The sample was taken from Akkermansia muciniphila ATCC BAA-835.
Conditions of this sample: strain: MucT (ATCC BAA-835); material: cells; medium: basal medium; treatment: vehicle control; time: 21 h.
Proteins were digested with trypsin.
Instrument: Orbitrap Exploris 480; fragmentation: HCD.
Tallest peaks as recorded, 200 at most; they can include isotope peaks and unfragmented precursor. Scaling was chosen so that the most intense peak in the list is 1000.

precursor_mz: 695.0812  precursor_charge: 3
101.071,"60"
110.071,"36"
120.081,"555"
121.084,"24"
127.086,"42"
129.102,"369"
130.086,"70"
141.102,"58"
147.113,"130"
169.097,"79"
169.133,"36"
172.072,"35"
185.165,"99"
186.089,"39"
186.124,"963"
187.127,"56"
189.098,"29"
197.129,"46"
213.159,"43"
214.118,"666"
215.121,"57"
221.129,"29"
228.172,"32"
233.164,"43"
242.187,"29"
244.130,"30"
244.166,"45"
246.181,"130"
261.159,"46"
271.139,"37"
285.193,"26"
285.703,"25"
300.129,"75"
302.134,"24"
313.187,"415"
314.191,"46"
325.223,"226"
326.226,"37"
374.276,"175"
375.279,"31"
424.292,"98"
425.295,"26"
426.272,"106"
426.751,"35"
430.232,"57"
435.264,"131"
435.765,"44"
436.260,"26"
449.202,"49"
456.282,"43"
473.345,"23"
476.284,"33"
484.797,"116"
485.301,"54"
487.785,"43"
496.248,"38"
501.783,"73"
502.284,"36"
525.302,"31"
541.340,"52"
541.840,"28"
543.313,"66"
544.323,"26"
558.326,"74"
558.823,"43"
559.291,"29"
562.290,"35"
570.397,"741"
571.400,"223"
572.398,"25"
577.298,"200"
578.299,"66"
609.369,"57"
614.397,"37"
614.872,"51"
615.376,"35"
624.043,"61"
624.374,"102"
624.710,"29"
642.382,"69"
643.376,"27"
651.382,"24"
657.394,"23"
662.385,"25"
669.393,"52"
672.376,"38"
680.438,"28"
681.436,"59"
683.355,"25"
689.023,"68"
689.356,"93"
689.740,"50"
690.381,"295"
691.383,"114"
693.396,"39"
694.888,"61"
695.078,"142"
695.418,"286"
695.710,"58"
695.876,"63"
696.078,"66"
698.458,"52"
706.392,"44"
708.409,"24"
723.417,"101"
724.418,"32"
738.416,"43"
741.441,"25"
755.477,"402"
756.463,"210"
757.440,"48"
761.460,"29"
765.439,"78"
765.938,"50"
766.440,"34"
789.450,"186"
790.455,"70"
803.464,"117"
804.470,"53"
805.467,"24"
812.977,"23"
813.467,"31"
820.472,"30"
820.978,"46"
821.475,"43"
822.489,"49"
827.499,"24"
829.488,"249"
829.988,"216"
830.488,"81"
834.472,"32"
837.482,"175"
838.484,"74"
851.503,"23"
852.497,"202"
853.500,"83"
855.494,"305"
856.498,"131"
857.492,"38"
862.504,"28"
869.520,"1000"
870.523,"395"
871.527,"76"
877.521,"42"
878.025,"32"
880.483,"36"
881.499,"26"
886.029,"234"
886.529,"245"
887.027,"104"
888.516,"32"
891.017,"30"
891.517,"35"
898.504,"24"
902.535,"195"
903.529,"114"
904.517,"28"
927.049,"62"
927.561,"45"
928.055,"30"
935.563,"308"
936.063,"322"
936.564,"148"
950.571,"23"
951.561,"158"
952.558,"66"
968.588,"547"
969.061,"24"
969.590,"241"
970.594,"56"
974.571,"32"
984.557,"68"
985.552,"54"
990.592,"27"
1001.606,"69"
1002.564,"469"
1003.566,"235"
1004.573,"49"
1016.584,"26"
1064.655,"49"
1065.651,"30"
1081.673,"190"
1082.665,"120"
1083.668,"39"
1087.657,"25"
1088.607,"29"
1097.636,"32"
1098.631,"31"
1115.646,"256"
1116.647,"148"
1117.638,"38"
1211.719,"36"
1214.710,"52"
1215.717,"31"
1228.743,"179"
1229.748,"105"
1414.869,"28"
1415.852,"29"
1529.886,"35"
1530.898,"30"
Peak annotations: y1 +K = 147.113; y2 +V = 246.181; y3 +K = 374.276; y4 +V = 473.345; y5 +P = 570.397; y5++ = 285.703; y6 +Q = 698.458; y7 +G = 755.477; y8 +N = 869.520; y8++ = 435.264; y9 +V = 968.588; y9++ = 484.797; y10 +L = 1081.673; y10++ = 541.340; y11 +F = 1228.743; y11++ = 614.872; y14++ +DSV = 765.439; y15++ +K = 829.488; y16++ +I = 886.029; y17++ +V = 935.563; y17+++ = 624.043; b2 +NV = 214.118; b3 +V = 313.187; b4 +I = 426.272; b6 +KD = 669.393; b8 +SV = 855.494; b9 +F = 1002.564; b9++ = 501.783; b10 +L = 1115.646; b10++ = 558.326; b11 +V = 1214.710; b13++ +NG = 693.396; b18++ = 969.061; y1-H2O = 129.102; y1-NH3 = 130.086; y2-H2O = 228.172; y8-NH3 = 852.497; y8-NH3++ = 426.751; y9-NH3 = 951.561; y9-NH3++ = 476.284; y10-NH3 = 1064.655; y11-NH3 = 1211.719; y15-NH3++ = 820.978; y16-NH3++ = 877.521; y17-NH3++ = 927.049; b6-H2O = 651.382; b7-H2O = 738.416; b8-H2O = 837.482; b9-H2O = 984.557; b10-H2O = 1097.636; a2 = 186.124; a3 = 285.193; a8 = 827.499; a9 = 974.571; a10 = 1087.657; parent+++ = 695.078; internal PV-CO = 169.133; internal NG = 172.072; internal VI-CO = 185.165; internal GQ = 186.089; internal PV = 197.129; internal VI = 213.159; internal FL-CO = 233.164; internal IK = 242.187; internal KD = 244.130; internal FL = 261.159; internal VNG = 271.139; internal NGQ = 300.129; internal DSV = 302.134; internal PVK = 325.223; internal PVKV = 424.292; internal KDSV = 430.232; internal DSVF = 449.202; internal VIKD = 456.282; imm Q = 101.071; imm F = 120.081; imm F 13C = 121.084; a2 13C = 187.127; b2 13C = 215.121; b3 13C = 314.191; internal PVK 13C = 326.226; y3 13C = 375.279; internal PVKV 13C = 425.295; y8++ 13C = 435.765; y9++ 13C = 485.301; b9++ 13C = 502.284; y10++ 13C = 541.840; b10++ 13C = 558.823; y5 13C = 571.400; y11++ 13C = 615.376; y17+++ 13C = 624.374; y17+++ 13C2 = 624.710; parent+++ 13C = 695.418; y14++ 13C = 765.938; y14++ 13C2 = 766.440; y15-NH3++ 13C = 821.475; y15++ 13C = 829.988; y15++ 13C2 = 830.488; b8-H2O 13C = 838.484; y8-NH3 13C = 853.500; b8 13C = 856.498; y8 13C = 870.523; y8 13C2 = 871.527; y16-NH3++ 13C = 878.025; y16++ 13C = 886.529; y16++ 13C2 = 887.027; y17++ 13C = 936.063; y17++ 13C2 = 936.564; y9-NH3 13C = 952.558; y9 13C = 969.590; y9 13C2 = 970.594; b9-H2O 13C = 985.552; b9 13C = 1003.566; b9 13C2 = 1004.573; y10-NH3 13C = 1065.651; b10-H2O 13C = 1098.631; b10 13C = 1116.647; b11 13C = 1215.717; y11 13C = 1229.748
Best candidate: NVVIKDSVFLVNGQPVKVK
Conf.: 99%
Chemical formula: C96H163N25O26
Calculated mass: 2082.2201 Da
Error: +0.8 ppm
Bonds covered: 16 of 18
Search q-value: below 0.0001
From protein: beta-galactosidase (Amuc_0824, B2UQC2)
Residues: 399-417
Taxon: Akkermansia muciniphila
Order not shown by the fragments: N1-V2, S7-V8